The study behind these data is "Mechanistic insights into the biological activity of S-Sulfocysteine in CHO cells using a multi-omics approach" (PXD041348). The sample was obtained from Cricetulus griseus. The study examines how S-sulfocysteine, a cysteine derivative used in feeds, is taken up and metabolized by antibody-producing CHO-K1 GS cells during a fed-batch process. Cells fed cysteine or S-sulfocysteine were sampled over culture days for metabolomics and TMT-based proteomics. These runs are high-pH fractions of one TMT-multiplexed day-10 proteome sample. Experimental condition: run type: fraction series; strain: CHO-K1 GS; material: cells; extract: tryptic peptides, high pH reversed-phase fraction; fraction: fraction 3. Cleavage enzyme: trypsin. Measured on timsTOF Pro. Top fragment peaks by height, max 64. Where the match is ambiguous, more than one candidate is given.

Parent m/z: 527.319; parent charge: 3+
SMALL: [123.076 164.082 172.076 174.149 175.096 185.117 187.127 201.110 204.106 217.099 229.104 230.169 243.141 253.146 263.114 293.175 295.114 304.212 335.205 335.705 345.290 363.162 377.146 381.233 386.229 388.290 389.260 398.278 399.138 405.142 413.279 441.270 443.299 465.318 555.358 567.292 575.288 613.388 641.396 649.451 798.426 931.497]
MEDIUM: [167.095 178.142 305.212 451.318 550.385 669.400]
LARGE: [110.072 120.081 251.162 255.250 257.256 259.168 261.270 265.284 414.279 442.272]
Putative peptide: [TMTpro]-HINFDVVK[TMTpro]
Probability correct: 0.99
Monoisotopic mass: 1578.9379 Da
Matched intensity: 27%
Ion assignments: y1 at 451.32, y2 at 550.39, y3 at 649.45, b1 at 442.27, b2 at 555.36, b3 at 669.40, b3++ at 335.21, b5 at 931.50, a1 at 414.28, a3 at 641.40, NFD internal at 377.15, H immonium at 110.07, F immonium at 120.08, intact tag at 305.21